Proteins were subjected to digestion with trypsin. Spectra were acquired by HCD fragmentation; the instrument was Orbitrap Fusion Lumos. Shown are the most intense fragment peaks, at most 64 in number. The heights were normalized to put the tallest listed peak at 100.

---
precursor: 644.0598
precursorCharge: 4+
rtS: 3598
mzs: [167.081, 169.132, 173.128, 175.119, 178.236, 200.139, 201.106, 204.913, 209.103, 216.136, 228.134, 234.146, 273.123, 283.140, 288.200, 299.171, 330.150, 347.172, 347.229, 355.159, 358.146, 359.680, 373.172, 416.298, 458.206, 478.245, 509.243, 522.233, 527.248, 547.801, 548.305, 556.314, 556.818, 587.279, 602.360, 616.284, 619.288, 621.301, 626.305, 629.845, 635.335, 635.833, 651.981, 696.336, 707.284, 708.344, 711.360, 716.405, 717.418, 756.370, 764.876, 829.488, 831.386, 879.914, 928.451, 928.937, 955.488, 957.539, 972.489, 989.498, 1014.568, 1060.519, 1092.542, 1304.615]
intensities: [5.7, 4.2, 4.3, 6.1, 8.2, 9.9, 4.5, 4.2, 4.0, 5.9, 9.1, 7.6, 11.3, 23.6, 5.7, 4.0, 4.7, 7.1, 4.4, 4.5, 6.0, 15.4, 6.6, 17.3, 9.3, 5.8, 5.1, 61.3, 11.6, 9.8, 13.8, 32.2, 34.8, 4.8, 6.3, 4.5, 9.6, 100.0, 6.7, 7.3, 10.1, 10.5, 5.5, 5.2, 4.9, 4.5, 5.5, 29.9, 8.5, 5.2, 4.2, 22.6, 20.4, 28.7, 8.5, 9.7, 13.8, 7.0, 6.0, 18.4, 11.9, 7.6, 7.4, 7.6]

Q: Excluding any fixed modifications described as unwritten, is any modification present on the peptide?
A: Nope.

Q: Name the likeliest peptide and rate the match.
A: RSYDVPPPPMEPDHPFYSNISK
Reliability: 99%

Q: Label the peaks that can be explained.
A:
621.301: b(5)
522.233: b(4)
879.914: y(15)(2+)
831.386: y(14)(2+)
359.680: b(6)(2+)
548.305: y(5)
955.488: y(8)
200.139: NI-CO internal
619.288: y(16)(3+)
228.134: NI internal
1304.615: y(11)
234.146: y(2)
1092.542: y(9)
358.146: PME internal
216.136: y(2)-H2O
478.245: y(8)(2+)
711.360: y(6)
707.284: PMEPDH internal
347.229: y(3)

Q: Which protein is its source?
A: Phosphoglycerate mutase 1 (Pgam1, Q9DBJ1), residues 117 to 138.